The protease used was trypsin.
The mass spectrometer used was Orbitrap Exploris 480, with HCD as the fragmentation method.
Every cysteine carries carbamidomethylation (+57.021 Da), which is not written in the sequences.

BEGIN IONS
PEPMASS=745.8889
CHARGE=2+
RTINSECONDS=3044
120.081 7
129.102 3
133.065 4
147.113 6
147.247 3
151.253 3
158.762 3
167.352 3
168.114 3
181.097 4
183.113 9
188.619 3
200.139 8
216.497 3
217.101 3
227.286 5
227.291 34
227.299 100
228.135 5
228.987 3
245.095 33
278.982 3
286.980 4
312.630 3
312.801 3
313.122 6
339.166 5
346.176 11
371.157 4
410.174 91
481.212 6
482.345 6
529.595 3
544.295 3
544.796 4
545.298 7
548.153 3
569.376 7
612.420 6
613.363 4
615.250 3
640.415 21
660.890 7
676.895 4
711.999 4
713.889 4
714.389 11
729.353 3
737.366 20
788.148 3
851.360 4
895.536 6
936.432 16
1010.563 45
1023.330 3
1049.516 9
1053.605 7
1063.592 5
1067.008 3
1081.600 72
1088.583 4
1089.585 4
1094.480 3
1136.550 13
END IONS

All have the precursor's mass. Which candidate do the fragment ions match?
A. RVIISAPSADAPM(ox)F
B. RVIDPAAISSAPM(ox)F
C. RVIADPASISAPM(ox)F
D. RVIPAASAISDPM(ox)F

RVIISAPSADAPM(ox)F, labeled A. A count of matched b and y ions gives 10 for A, 5 for B, 6 for C and 3 for D.

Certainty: 98%
Interpreted peaks:
410.174  y3
1081.600  b11
1010.563  b10
245.095  int. PM(ox)
640.415  b6
346.176  y3-CH4SO
1053.605  a11
120.081  immonium F
569.376  b5
481.212  y4
482.345  b4
895.536  b9
313.122  y2
612.420  a6
1063.592  b11-H2O
851.360  y8
713.889  precursor-CH4SO++
371.157  int. PSAD
217.101  int. PM(ox)-CO